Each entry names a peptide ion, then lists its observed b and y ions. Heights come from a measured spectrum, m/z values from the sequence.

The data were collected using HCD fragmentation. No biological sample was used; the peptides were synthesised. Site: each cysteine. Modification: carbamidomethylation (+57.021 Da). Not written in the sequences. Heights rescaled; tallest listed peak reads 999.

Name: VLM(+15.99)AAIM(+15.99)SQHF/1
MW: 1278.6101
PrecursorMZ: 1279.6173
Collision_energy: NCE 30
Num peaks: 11
303.145 759 y2
360.195 290 b3
431.232 200 b4
502.269 739 b5
518.236 829 y4
615.353 440 b6
665.271 999 y5
778.355 330 y6
849.392 400 y7
920.429 240 y8
1114.538 380 b10

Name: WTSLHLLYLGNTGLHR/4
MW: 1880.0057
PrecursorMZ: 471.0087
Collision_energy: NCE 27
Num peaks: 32
156.593 100 y2^2
175.119 220 y1
213.135 40 y3^2
241.645 130 y4^2
288.134 80 b2
292.169 320 y5^2
312.178 420 y2
344.186 40 y9^3
349.191 100 y6^2
369.700 30 b6^2
377.701 380 y7^2
425.262 330 y3
434.243 470 y8^2
465.261 220 y12^3
482.283 999 y4
502.956 40 y13^3
507.774 80 b8^2
515.775 589 y9^2
531.967 310 y14^3
564.316 30 b9^2
565.649 549 y15^3
572.317 340 y10^2
583.331 460 y5
625.309 80 b5
628.859 150 y11^2
649.848 180 b11^2
697.374 360 y6
738.393 80 b6
754.395 849 y7
851.477 40 b7
867.480 250 y8
1014.541 40 b8

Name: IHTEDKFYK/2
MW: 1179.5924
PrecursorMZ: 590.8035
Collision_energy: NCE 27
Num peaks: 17
147.113 130 y1
251.150 749 b2
310.176 100 y2
352.198 70 b3
457.245 50 y3
481.241 20 b4
517.751 50 b8^2
534.261 879 y8^2
585.340 120 y4
596.267 80 b5
700.366 50 y5
724.362 30 b6
829.409 120 y6
871.431 40 b7
930.457 999 y7
1034.494 90 b8
1067.516 30 y8

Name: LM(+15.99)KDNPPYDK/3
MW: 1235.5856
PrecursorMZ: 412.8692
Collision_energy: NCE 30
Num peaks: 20
147.113 250 y1
195.114 20 b3^2
261.127 200 b2
261.632 40 y4^2
262.140 440 y2
309.649 20 b5^2
310.158 420 y5^2
358.176 160 b6^2
389.222 10 b3
425.203 310 y3
488.740 80 y8^2
504.249 270 b4
522.256 999 y4
562.258 200 y9^2
618.292 210 b5
619.309 549 y5
715.344 50 b6
733.352 80 y6
848.378 110 y7
976.473 20 y8

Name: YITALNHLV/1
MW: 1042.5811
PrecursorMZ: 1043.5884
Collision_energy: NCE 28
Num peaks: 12
368.229 519 y3
378.202 100 b3
449.239 210 b4
482.272 410 y4
562.324 90 b5
595.356 160 y5
666.393 110 y6
676.366 160 b6
767.441 220 y7
813.425 999 b7
880.525 90 y8
926.509 949 b8

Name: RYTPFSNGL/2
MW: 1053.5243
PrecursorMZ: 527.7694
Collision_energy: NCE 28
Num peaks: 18
132.102 180 y1
189.123 290 y2
259.640 90 b4^2
303.166 60 y3
320.172 80 b2
333.174 20 b5^2
376.690 60 b6^2
390.198 30 y4
421.219 729 b3
433.711 20 b7^2
462.222 340 b8^2
518.272 50 b4
634.320 140 y6
665.341 999 b5
735.367 50 y7
752.373 430 b6
866.416 430 b7
923.437 340 b8

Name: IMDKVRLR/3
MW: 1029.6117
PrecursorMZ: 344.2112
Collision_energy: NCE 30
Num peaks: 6
175.119 220 y1
288.203 50 y2
336.237 529 y5^2
393.751 330 y6^2
459.271 999 y7^2
543.373 30 y4

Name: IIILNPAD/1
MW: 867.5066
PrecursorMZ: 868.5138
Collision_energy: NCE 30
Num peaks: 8
205.082 40 y2
227.175 999 b2
302.135 899 y3
340.259 849 b3
416.178 240 y4
453.344 180 b4
567.386 100 b5
664.439 30 b6

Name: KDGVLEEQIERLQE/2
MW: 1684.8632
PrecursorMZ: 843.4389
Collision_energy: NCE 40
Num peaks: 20
148.060 32 y1
244.129 999 b2
276.119 143 y2
301.151 270 b3
389.203 143 y3
400.219 270 b4
450.227 32 b8^2
513.303 143 b5
545.304 745 y4
642.346 48 b6
674.347 412 y5
771.388 63 b7
787.431 397 y6
915.489 666 y7
1012.531 63 b9
1044.532 999 y8
1173.575 872 y9
1286.659 872 y10
1442.749 301 y12
1557.776 95 y13

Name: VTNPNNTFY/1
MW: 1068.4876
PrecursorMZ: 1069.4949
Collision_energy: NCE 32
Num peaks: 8
182.081 83 y1
201.123 139 b2
315.166 416 b3
329.150 389 y2
412.219 111 b4
640.305 222 b6
741.353 194 b7
755.336 999 y6

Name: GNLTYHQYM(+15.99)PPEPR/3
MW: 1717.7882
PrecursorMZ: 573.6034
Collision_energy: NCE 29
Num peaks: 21
172.072 330 b2
175.119 20 y1
249.637 20 y4^2
272.172 310 y2
285.156 50 b3
298.164 190 y5^2
371.681 30 y6^2
386.203 30 b4
498.267 190 y4
585.772 240 y9^2
595.320 999 y5
667.303 130 y10^2
686.326 60 b6
717.827 230 y11^2
742.355 120 y6
774.369 170 y12^2
814.384 30 b7
905.419 110 y7
977.448 30 b8
1033.477 120 y8
1124.483 20 b9

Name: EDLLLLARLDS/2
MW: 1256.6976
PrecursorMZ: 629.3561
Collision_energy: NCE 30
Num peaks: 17
106.050 20 y1
221.077 50 y2
245.077 529 b2
334.161 20 y3
358.161 679 b3
471.245 220 b4
490.262 170 y4
561.299 569 y5
584.329 80 b5
674.383 939 y6
697.413 10 b6
787.467 999 y7
900.551 330 y8
924.551 50 b8
1013.635 80 y9
1037.635 20 b9
1128.662 20 y10

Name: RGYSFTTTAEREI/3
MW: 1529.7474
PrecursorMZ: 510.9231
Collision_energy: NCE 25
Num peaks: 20
132.102 65 y1
309.166 87 y5^2
356.674 130 b6^2
359.690 217 y6^2
410.214 109 y7^2
417.246 109 y3
460.738 22 y8^2
464.225 282 b4
493.241 174 b9^2
546.288 673 y4
611.294 739 b5
617.325 999 y5
635.812 43 b11^2
700.334 152 b12^2
712.341 391 b6
718.373 803 y6
813.389 195 b7
819.421 369 y7
914.437 43 b8
920.468 43 y8